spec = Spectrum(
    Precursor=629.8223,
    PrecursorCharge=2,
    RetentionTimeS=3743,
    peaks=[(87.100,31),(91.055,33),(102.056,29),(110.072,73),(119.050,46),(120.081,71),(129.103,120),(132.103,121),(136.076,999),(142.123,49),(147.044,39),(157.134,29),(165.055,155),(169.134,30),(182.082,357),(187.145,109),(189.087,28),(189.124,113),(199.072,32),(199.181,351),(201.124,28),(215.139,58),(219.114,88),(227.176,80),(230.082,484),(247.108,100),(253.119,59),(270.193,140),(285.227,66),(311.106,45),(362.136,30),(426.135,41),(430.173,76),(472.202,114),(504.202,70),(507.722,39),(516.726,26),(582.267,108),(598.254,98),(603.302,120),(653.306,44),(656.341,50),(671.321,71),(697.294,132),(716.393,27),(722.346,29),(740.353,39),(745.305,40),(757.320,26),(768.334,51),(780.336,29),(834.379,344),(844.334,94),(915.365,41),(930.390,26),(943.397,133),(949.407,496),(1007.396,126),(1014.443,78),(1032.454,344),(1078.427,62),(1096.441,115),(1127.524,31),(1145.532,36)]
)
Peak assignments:
132.10: y1 +L
189.12: y2 +G
603.30: y6
740.35: y7 +H
1032.45: y9 +YE
516.73: y9^2+
1145.53: y10 +L
227.18: b2 +LL
656.34: b5 +YEH
1127.52: b10
722.35: y7-H2O
1014.44: y9-H2O
507.72: y9-H2O^2+
199.18: a2
430.17: internal YEH
472.20: internal PETSG
102.06: immonium E
110.07: immonium H
136.08: immonium Y
Matches:
1. LLYEHPETSGL | 99%
Calculated mass: 1257.6241 Da; Bond coverage: 6 of 10; Stretches of unproven order: Y3-E4, P6-S9

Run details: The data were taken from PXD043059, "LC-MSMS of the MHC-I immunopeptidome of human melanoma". organism=Homo sapiens. Sample conditions: extract: MHC class I immunoprecipitated peptides. The peptides were analyzed without enzymatic digestion. For these measurements the instrument was orbitrap.